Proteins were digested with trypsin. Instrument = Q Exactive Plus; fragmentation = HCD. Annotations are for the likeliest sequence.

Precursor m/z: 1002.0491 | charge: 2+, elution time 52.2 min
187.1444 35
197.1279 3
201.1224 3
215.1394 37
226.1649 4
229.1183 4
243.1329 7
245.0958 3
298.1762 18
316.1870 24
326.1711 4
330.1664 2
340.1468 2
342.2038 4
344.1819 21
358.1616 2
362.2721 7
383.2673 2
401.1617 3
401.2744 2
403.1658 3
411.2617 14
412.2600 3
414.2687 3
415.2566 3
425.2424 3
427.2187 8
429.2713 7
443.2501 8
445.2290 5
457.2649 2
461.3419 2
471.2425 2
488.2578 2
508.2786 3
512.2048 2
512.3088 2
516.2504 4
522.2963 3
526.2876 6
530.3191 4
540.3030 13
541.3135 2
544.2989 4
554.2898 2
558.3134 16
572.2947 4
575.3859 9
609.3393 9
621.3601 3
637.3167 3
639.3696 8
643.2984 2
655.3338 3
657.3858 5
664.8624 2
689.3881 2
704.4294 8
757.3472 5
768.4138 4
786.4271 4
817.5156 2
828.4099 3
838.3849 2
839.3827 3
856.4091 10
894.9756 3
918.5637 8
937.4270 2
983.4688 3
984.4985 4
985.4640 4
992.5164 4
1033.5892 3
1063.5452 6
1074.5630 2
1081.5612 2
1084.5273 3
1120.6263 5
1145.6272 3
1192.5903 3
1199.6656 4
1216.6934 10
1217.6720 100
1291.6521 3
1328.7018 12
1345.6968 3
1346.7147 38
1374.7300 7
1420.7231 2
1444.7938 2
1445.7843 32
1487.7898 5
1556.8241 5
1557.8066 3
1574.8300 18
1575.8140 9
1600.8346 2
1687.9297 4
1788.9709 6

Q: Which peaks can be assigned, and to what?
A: y2 = 226.1649; y3 = 362.2721; y4 = 461.3419; y5 = 575.3859; y6 = 704.4294; y7 = 817.5156; y8 = 918.5637; y9 = 1033.5892; y10 = 1120.6263; y11 = 1217.6720; y11²⁺ = 609.3393; y12 = 1346.7147; y13 = 1445.7843; y14 = 1574.8300; y16 = 1788.9709; y16²⁺ = 894.9756; b2 = 215.1394; b3 = 316.1870; b4 = 429.2713; b5 = 558.3134; b6 = 657.3858; b7 = 786.4271; y11-H2O = 1199.6656; y12-H2O = 1328.7018; y12-H2O²⁺ = 664.8624; y14-H2O = 1556.8241; y14-NH3 = 1557.8066; b2-H2O = 197.1279; b3-H2O = 298.1762; b4-H2O = 411.2617; b5-H2O = 540.3030; b6-H2O = 639.3696; b7-H2O = 768.4138; a2 = 187.1444; a4 = 401.2744; a5 = 530.3191; EV-CO internal = 201.1224; EV internal = 229.1183; LE internal = 243.1329; VEP internal = 326.1711; DTI internal = 330.1664; LEV internal = 342.2038; TLE internal = 344.1819; EVE internal = 358.1616; TLEV internal = 443.2501; ITLE internal = 457.2649; LEVE internal = 471.2425; PSDTIE internal = 643.2984

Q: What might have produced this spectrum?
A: TITLEVEPSDTIENVK(+8)AK(+8) - secure

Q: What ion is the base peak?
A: At m/z 1217.6720 the ion is y11, which denotes the last 11 residues (PSDTIENVKAK), charge 1+.

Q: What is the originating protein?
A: Ubiquitin-ribosomal protein eL40 fusion protein (UBA52, P62987), residues 12 to 29; the same sequence is also encoded elsewhere (other genes: 3).

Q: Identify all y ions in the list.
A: y2, y3, y4, y5, y6, y7, y8, y9, y10, y11, y12, y13, y14 and y16.